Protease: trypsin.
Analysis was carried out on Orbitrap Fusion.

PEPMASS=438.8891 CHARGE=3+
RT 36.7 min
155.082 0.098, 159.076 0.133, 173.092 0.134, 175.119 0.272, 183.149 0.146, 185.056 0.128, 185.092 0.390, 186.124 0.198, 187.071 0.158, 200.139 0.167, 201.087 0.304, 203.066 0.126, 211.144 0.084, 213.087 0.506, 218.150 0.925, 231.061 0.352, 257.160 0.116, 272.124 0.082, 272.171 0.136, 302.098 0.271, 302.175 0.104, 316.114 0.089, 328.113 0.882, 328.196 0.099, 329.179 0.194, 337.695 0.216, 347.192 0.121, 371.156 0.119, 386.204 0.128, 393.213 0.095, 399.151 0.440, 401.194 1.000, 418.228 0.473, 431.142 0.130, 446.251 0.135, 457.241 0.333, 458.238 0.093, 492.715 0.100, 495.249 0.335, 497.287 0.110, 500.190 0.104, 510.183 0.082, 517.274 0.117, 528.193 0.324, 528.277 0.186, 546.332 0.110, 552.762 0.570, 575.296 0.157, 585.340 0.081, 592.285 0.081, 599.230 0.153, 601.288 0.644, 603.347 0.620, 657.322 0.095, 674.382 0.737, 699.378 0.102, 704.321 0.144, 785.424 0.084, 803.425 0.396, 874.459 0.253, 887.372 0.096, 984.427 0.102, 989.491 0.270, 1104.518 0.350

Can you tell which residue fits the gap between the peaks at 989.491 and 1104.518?
The interval measures 115.027 and matches aspartate (D), residue mass 115.027.

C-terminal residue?
Lysine (K)

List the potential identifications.
LPDDAEAGKAEAK, probability 99%

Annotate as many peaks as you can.
218.150 = y2, 347.192 = y3, 418.228 = y4, 603.347 = y6, 302.175 = y6 2+, 674.382 = y7, 337.695 = y7 2+, 803.425 = y8, 874.459 = y9, 989.491 = y10, 495.249 = y10 2+, 1104.518 = y11, 552.762 = y11 2+, 601.288 = y12 2+, 401.194 = y12 3+, 211.144 = b2, 200.139 = y2-H2O, 329.179 = y3-H2O, 585.340 = y6-H2O, 393.213 = y8-H2O 2+, 592.285 = y12-H2O 2+, 183.149 = a2, 159.076 = internal DA-CO, 173.092 = internal AE-CO, 185.092 = internal PD-CO, 186.124 = internal GK, 187.071 = internal DA, 201.087 = internal AE, 203.066 = internal DD-CO, 213.087 = internal PD, 231.061 = internal DD, 257.160 = internal AGK, 272.124 = internal AEA, 302.098 = internal DDA, 316.114 = internal DAE, 328.113 = internal PDD, 328.196 = internal AGKA, 386.204 = internal EAGK, 399.151 = internal PDDA, 431.142 = internal DDAE, 528.193 = internal PDDAE, 599.230 = internal PDDAEA